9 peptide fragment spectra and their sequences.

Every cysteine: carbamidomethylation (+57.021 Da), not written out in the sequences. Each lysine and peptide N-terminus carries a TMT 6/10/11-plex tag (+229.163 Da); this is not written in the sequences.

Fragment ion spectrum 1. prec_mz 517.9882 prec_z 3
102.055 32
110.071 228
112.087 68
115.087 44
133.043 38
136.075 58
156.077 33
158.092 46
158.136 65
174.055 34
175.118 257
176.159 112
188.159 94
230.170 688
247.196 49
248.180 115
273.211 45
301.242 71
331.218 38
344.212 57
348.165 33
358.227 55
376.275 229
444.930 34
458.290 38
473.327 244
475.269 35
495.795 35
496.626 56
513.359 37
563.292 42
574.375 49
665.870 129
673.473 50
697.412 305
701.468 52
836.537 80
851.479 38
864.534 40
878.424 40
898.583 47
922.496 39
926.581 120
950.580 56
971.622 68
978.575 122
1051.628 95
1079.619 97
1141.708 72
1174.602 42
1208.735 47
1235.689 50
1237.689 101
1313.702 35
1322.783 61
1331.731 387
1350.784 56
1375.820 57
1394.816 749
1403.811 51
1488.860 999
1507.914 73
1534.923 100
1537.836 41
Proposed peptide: NKYNTPK
Est. probability: 0.99
Other candidates: none
Measured neutral mass: 1550.943 Da
Identified fragments: {"136.075": "imm. Y", "230.170": "tag ion", "344.212": "b1", "376.275": "y1", "473.327": "y2", "574.375": "y3", "673.473": "a2", "701.468": "b2", "836.537": "a3", "851.479": "y5", "864.534": "b3", "950.580": "a4", "978.575": "b4", "1051.628": "a5", "1079.619": "b5", "1208.735": "y6"}

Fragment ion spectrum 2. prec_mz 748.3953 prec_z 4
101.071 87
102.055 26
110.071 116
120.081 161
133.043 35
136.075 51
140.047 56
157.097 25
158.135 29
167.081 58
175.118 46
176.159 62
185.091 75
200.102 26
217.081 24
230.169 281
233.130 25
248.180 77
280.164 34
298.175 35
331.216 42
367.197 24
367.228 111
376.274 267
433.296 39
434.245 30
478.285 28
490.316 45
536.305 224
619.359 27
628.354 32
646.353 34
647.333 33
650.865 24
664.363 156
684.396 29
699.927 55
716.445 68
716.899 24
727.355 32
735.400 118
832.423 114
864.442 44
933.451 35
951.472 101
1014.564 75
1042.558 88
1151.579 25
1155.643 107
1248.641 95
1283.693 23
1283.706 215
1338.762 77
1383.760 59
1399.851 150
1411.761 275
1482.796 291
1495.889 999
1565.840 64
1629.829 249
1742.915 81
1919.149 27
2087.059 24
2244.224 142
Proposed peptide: HPGSSHPILQQAM(ox)IPSLSEAQCK
Est. probability: 0.99
Other candidates: none
Measured neutral mass: 2989.552 Da
Identified fragments: {"101.071": "imm. Q", "102.055": "imm. E", "110.071": "imm. H", "133.043": "imm. C(cam)", "157.097": "internal-PS-CO", "167.081": "internal-PS-H2O", "185.091": "internal-PS", "200.102": "internal-QA", "217.081": "internal-SE", "230.169": "tag ion", "280.164": "internal-IPS-H2O", "298.175": "internal-IPS", "367.228": "b1", "376.274": "y1", "536.305": "y2", "646.353": "y3-H2O", "647.333": "y3-NH3", "664.363": "y3", "735.400": "y4", "832.423": "b6", "864.442": "y5", "951.472": "y6", "1014.564": "a8", "1042.558": "b8", "1151.579": "y8", "1155.643": "b9", "1248.641": "y9", "1283.706": "b10", "1383.760": "a11", "1411.761": "b11", "1482.796": "b12", "1565.840": "b13-CH4SO", "1629.829": "b13", "1742.915": "b14"}

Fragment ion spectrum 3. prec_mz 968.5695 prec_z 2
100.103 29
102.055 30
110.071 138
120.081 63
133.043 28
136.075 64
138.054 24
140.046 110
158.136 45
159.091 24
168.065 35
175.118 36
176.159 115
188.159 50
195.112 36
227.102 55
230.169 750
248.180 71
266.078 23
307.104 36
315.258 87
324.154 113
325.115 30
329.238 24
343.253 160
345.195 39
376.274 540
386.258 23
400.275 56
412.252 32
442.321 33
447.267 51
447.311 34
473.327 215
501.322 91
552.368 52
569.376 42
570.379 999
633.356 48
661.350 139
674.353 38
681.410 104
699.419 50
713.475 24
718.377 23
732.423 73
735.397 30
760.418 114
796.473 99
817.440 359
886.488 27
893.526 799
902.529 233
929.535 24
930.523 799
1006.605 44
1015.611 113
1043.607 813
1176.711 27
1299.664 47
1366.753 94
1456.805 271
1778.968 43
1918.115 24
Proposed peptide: LGTCVGLLPPEPPK
Est. probability: 0.99
Other candidates: none
Protein: Maestro heat-like repeat-containing protein family member 1 (NEMVEDRAFT_v1g89449, A7RPZ1)
Measured neutral mass: 1935.124 Da
Identified fragments: {"102.055": "imm. E", "133.043": "imm. C(cam)", "195.112": "internal-PP", "227.102": "internal-PE", "230.169": "tag ion", "315.258": "a1", "324.154": "internal-PPE", "343.253": "b1", "376.274": "y1", "400.275": "b2", "473.327": "y2", "501.322": "b3", "552.368": "y3-H2O", "570.379": "y3", "633.356": "a4", "661.350": "b4", "681.410": "y4-H2O", "699.419": "y4", "732.423": "a5", "760.418": "b5", "796.473": "y5", "817.440": "b6", "893.526": "y6", "902.529": "a7", "930.523": "b7", "1006.605": "y7", "1015.611": "a8", "1043.607": "b8", "1176.711": "y9", "1366.753": "b11"}

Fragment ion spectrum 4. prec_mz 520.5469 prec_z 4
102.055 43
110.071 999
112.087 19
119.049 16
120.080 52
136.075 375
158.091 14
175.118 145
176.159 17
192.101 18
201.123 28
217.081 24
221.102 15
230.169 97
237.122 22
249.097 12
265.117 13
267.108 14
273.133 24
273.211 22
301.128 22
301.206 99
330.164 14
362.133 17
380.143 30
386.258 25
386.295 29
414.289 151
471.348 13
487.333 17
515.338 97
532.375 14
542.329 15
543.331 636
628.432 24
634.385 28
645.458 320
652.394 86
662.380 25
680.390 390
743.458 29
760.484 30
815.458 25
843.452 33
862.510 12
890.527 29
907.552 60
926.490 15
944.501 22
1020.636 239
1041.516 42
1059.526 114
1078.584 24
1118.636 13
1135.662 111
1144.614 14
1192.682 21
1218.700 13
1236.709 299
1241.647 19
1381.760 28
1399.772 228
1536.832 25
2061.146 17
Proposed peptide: ALEHYTDIFDIKR
Est. probability: 0.99
Other candidates: none
Protein: Clathrin heavy chain (NEMVEDRAFT_v1g163153, A7RVC0)
Measured neutral mass: 2078.158 Da
Identified fragments: {"102.055": "imm. E", "110.071": "imm. H", "112.087": "imm. R-NH3", "120.080": "imm. F", "136.075": "imm. Y", "158.091": "y1-NH3", "175.118": "y1", "217.081": "internal-TD", "230.169": "tag ion", "237.122": "internal-YT-CO", "249.097": "internal-EH-H2O", "265.117": "internal-YT", "267.108": "internal-EH", "273.133": "internal-HY-CO", "273.211": "a1", "301.128": "internal-HY", "301.206": "b1", "330.164": "internal-TDI", "362.133": "internal-YTD-H2O", "380.143": "internal-YTD", "386.295": "a2", "414.289": "b2", "471.348": "internal-IK", "515.338": "a3", "532.375": "y2", "543.331": "b3", "628.432": "y3-NH3", "645.458": "y3", "652.394": "a4", "662.380": "b4-H2O", "680.390": "b4", "743.458": "y4-NH3", "760.484": "y4", "815.458": "a5", "843.452": "b5", "890.527": "y5-NH3", "907.552": "y5", "926.490": "b6-H2O", "944.501": "b6", "1020.636": "y6", "1041.516": "b7-H2O", "1059.526": "b7", "1118.636": "y7-NH3", "1135.662": "y7", "1218.700": "y8-H2O", "1236.709": "y8", "1381.760": "y9-H2O", "1399.772": "y9", "1536.832": "y10"}

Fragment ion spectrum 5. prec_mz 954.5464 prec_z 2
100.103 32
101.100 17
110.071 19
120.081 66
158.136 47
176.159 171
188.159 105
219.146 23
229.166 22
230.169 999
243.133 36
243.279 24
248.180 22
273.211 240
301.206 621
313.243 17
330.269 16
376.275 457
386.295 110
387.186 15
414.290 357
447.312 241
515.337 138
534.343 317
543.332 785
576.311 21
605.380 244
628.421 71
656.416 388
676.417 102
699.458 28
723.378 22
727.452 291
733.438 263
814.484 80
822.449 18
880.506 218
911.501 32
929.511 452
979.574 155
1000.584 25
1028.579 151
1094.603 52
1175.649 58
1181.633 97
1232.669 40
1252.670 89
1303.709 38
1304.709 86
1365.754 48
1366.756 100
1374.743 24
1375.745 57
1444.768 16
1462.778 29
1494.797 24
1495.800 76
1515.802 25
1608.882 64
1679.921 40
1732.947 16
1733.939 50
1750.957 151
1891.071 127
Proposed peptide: ALELASDVFGAASAK
Est. probability: 0.99
Other candidates: none
Protein: VWFA domain-containing protein (NEMVEDRAFT_v1g207953, A7S7E3)
Measured neutral mass: 1907.078 Da
Identified fragments: {"120.081": "imm. F", "230.169": "tag ion", "243.133": "internal-LE", "273.211": "a1", "301.206": "b1", "376.275": "y1", "386.295": "a2", "387.186": "internal-LASD", "414.290": "b2", "447.312": "y2", "515.337": "a3", "534.343": "y3", "543.332": "b3", "605.380": "y4", "628.421": "a4", "656.416": "b4", "676.417": "y5", "699.458": "a5", "727.452": "b5", "733.438": "y6", "814.484": "b6", "880.506": "y7", "911.501": "b7-H2O", "929.511": "b7", "979.574": "y8", "1000.584": "a8", "1028.579": "b8", "1094.603": "y9", "1175.649": "b9", "1181.633": "y10", "1232.669": "b10", "1252.670": "y11", "1303.709": "b11", "1365.754": "y12", "1374.743": "b12", "1494.797": "y13"}

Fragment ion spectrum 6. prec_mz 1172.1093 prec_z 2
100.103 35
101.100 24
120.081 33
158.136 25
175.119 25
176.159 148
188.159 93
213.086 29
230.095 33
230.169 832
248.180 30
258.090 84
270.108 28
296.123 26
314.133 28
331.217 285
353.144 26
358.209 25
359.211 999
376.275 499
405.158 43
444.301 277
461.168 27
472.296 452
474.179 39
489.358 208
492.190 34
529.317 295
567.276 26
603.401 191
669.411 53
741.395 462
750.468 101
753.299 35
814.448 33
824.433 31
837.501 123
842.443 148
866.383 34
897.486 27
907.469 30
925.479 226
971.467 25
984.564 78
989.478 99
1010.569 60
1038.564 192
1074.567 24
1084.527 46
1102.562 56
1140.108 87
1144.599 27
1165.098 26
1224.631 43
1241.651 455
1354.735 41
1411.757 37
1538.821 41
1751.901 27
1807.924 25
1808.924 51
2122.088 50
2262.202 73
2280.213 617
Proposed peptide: EIGPDTM(ox)IPCFSFNLK
Est. probability: 0.99
Other candidates: none
Measured neutral mass: 2342.204 Da
Identified fragments: {"120.081": "imm. F", "213.086": "internal-PD", "230.095": "internal-PC-CO", "230.169": "tag ion", "258.090": "internal-PC", "270.108": "internal-GPD", "296.123": "internal-PDT-H2O", "314.133": "internal-PDT", "331.217": "a1", "359.211": "b1", "376.275": "y1", "405.158": "internal-PCF", "444.301": "a2", "461.168": "internal-PDTM(ox)", "472.296": "b2", "489.358": "y2", "492.190": "internal-PCFS", "529.317": "b3", "603.401": "y3", "741.395": "b5", "750.468": "y4", "753.299": "internal-PCFSFN", "814.448": "a6", "824.433": "b6-H2O", "837.501": "y5", "842.443": "b6", "925.479": "b7-CH4SO", "971.467": "b7-H2O", "984.564": "y6", "989.478": "b7", "1038.564": "b8-CH4SO", "1074.567": "a8", "1102.562": "b8", "1140.108": "prec-CH4SO++", "1144.599": "y7", "1224.631": "y8-NH3", "1241.651": "y8", "1354.735": "y9", "1538.821": "y11-CH4SO", "1807.924": "y14-CH4SO", "1808.924": "y14-CH4SO isotope"}

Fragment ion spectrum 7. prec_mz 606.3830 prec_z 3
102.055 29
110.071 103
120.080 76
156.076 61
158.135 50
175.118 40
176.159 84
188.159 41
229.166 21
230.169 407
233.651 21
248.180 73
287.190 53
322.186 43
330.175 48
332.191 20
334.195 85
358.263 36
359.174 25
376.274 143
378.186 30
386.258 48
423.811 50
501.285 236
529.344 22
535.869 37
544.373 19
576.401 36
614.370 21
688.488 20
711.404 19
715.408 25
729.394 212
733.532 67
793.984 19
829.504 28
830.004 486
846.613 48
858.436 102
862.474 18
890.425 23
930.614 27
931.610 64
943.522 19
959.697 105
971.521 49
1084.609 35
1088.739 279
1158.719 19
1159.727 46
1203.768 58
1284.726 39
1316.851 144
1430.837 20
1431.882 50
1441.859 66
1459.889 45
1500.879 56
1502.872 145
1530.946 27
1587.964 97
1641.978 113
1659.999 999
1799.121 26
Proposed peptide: GVDIDEILKK
Est. probability: 0.99
Other candidates: none
Protein: VWFA domain-containing protein (NEMVEDRAFT_v1g207953, A7S7E3)
Measured neutral mass: 1816.127 Da
Identified fragments: {"102.055": "imm. E", "230.169": "tag ion", "287.190": "b1", "358.263": "a2", "376.274": "y1", "386.258": "b2", "423.811": "y3++", "501.285": "b3", "535.869": "y5-H2O++", "614.370": "b4", "729.394": "b5", "733.532": "y2", "846.613": "y3", "858.436": "b6", "943.522": "a7", "959.697": "y4", "971.521": "b7", "1084.609": "b8", "1088.739": "y5", "1203.768": "y6", "1316.851": "y7", "1431.882": "y8", "1441.859": "b9", "1530.946": "y9"}

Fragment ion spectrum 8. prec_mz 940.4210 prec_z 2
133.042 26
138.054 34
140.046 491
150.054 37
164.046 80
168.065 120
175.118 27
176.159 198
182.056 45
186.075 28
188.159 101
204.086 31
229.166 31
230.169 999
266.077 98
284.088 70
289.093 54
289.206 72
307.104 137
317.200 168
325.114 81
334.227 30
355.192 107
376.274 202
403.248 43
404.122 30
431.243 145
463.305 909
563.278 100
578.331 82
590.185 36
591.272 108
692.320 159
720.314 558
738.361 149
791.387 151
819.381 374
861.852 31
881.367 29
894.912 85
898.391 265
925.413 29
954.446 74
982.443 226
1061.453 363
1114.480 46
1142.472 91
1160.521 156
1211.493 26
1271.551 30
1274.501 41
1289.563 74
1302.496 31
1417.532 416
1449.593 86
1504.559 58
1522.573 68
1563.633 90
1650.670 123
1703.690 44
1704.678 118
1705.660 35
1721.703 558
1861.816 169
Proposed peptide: SNCEVYCCDSK
Est. probability: 0.99
Other candidates: none
Protein: Uncharacterized protein (NEMVEDRAFT_v1g246192, A7SMG6)
Measured neutral mass: 1878.827 Da
Identified fragments: {"133.042": "imm. C(cam)", "230.169": "tag ion", "289.206": "a1", "317.200": "b1", "376.274": "y1", "403.248": "a2", "404.122": "internal-NCE", "431.243": "b2", "463.305": "y2", "563.278": "a3", "578.331": "y3", "591.272": "b3", "692.320": "a4", "720.314": "b4", "738.361": "y4", "791.387": "a5", "819.381": "b5", "881.367": "y5-NH3", "898.391": "y5", "954.446": "a6", "982.443": "b6", "1061.453": "y6", "1114.480": "a7", "1142.472": "b7", "1160.521": "y7", "1271.551": "y8-H2O", "1274.501": "a8", "1289.563": "y8", "1302.496": "b8", "1417.532": "b9", "1449.593": "y9", "1504.559": "b10", "1563.633": "y10"}

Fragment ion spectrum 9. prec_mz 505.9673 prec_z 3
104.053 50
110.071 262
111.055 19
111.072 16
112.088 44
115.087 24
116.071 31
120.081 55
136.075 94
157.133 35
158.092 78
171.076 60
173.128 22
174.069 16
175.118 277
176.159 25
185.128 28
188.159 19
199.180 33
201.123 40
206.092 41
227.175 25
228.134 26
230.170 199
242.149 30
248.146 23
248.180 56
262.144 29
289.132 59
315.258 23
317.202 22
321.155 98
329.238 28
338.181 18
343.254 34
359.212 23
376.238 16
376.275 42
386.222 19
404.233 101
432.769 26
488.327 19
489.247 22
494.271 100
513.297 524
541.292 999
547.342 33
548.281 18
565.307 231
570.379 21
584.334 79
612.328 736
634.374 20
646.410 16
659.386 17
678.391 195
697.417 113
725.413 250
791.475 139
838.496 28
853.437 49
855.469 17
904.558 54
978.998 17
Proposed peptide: SSHALLLAGVYR
Est. probability: 0.99
Other candidates: none
Protein: Coatomer subunit gamma (NEMVEDRAFT_v1g186367, A7S6Q5)
Measured neutral mass: 1514.880 Da
Identified fragments: {"110.071": "imm. H", "112.088": "imm. R-NH3", "136.075": "imm. Y", "157.133": "internal-AL-CO", "158.092": "y1-NH3", "175.118": "y1", "185.128": "internal-AL", "199.180": "internal-LL-CO", "227.175": "internal-LL", "228.134": "internal-AGV", "230.170": "tag ion", "242.149": "internal-LAG", "262.144": "b3-H2O++", "317.202": "b1", "321.155": "y2-NH3", "338.181": "y2", "376.238": "a2", "386.222": "b2-H2O", "404.233": "b2", "494.271": "y4", "513.297": "a3", "541.292": "b3", "548.281": "y5-NH3", "565.307": "y5", "584.334": "a4", "612.328": "b4", "678.391": "y6", "697.417": "a5", "725.413": "b5", "791.475": "y7", "838.496": "b6", "904.558": "y8"}

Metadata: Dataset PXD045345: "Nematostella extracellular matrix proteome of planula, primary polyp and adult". Source organism: Nematostella vectensis. Enzyme: trypsin. Instrument | Q Exactive.